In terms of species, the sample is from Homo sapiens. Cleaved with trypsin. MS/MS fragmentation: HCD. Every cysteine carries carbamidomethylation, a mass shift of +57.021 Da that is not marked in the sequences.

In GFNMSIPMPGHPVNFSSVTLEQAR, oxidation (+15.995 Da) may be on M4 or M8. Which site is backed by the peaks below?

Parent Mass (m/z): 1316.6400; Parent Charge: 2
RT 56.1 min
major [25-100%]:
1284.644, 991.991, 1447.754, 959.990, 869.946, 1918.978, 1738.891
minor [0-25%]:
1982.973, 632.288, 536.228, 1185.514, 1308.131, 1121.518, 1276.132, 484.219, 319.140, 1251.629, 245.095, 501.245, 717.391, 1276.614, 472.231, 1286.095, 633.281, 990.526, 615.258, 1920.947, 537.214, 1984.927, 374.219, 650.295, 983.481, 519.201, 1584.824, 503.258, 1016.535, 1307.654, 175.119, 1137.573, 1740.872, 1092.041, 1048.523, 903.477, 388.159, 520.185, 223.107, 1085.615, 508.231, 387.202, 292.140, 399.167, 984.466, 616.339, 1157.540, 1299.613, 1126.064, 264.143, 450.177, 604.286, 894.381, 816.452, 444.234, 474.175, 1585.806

M8 carries the modification: GFNMSIPM(ox)PGHPVNFSSVTLEQAR. b5 at 537.214, y18++ at 991.991 and y18 at 1982.973 can be explained by M8 but not by M4.

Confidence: high, 99%
Peak annotations: y1 175.119 | PM(ox) internal 245.095 | PGH internal 292.140 | b3 319.140 | y3 374.219 | PM(ox)PG internal 399.167 | b4 450.177 | y4 503.258 | b5-H2O 519.201 | b5-NH3 520.185 | PM(ox)PGH internal 536.228 | b5 537.214 | y5 616.339 | b6-H2O 632.288 | b6-NH3 633.281 | b6 650.295 | y6 717.391 | y7 816.452 | y16++ 869.946 | b8 894.381 | y8 903.477 | y18-CH4SO++ 959.990 | y18-NH3++ 983.481 | y9 990.526 | y18++ 991.991 | y19-CH4SO++ 1016.535 | y19++ 1048.523 | y20++ 1092.041 | b21-NH3++ 1121.518 | y10 1137.573 | b11 1185.514 | y11 1251.629 | precursor-H2O++ 1307.654 | precursor-NH3++ 1308.131 | y13 1447.754 | y14 1584.824 | y16 1738.891 | y18-CH4SO 1918.978 | y18 1982.973